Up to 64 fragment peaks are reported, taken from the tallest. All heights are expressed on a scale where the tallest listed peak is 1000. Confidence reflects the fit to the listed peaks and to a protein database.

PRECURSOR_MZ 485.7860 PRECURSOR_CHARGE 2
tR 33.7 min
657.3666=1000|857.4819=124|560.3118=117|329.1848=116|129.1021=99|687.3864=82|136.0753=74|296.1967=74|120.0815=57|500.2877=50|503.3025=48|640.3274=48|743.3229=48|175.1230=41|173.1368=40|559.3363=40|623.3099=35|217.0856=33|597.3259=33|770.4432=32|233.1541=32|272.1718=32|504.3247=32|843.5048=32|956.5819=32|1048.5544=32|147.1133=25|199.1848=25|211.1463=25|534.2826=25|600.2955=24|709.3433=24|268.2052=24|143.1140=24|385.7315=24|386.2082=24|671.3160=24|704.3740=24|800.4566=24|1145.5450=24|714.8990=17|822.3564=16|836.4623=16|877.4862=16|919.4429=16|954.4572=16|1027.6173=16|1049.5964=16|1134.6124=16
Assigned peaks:
657.37 → y6+
857.48 → y8+
560.31 → y5+
329.18 → y6++
296.20 → b3-H2O+
503.30 → y4+
770.44 → y7+
385.73 → y7++
What it could be:
  ISIPGSLQR - 0.98
Molecular formula: C42H75N13O13 | Neutral mass: 969.557 Da | Order taken from the database: S6-R9

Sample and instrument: The sample derives from Cyprinus carpio. Conditions of this sample: material: skin mucus; treatment: Ichthyophthirius multifiliis exposure by cohabitation; time: 1 day post-exposure; group: exposed 1 day. Enzyme: trypsin. Run on TripleTOF 5600.